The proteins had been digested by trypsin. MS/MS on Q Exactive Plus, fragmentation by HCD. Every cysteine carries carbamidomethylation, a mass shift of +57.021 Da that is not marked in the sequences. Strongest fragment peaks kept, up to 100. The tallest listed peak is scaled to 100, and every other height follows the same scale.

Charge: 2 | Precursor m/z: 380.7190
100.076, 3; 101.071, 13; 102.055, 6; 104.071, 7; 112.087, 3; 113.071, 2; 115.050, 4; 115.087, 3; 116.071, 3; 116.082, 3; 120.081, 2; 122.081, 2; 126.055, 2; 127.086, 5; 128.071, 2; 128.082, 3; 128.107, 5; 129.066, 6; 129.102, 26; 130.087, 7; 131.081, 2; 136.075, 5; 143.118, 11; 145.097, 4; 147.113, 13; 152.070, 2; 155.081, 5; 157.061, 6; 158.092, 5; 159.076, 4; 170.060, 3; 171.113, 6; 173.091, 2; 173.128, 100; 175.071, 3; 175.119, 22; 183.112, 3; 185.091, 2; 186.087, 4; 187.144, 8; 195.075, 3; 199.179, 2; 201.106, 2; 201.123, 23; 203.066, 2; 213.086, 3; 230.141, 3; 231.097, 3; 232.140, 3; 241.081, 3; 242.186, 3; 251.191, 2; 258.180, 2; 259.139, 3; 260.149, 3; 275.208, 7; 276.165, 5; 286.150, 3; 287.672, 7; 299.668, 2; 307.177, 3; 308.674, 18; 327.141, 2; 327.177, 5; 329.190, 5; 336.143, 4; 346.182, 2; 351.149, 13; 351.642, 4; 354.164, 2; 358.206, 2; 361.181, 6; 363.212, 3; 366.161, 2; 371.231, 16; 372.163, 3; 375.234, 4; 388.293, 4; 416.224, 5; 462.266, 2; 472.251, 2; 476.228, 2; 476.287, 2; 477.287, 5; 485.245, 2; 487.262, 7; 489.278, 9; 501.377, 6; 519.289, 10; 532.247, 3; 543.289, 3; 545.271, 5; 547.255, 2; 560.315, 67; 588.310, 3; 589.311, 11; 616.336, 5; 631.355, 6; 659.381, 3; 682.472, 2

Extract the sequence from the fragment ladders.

Precursor at m/z 380.7190 and 2+, hence neutral mass 759.423 Da.

y series, reading in from the C-terminus, initial value water plus a proton (19.018):
y1 175.119: +156.101 = R
y2 276.165: +101.046 = T
y3 375.234: +99.069 = V
y4 489.278: +114.044 = N
y5 560.315: +71.037 = A
y6 659.381: +99.066 = V
How far from the last y ion to MH+? 101.05 = T

TVANVTR is the matched peptide, and its calculated mass is 759.424 Da.

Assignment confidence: near certain
Matched peaks: 112.087: Imm-R-NH3, 158.092: y1-NH3, 173.128: a2, 175.119: y1, 183.112: b2-H2O, 201.123: b2, 259.139: y2-NH3, 276.165: y2, 358.206: y3-NH3, 375.234: y3, 472.251: y4-NH3, 489.278: y4, 543.289: y5-NH3, 560.315: y5, 659.381: y6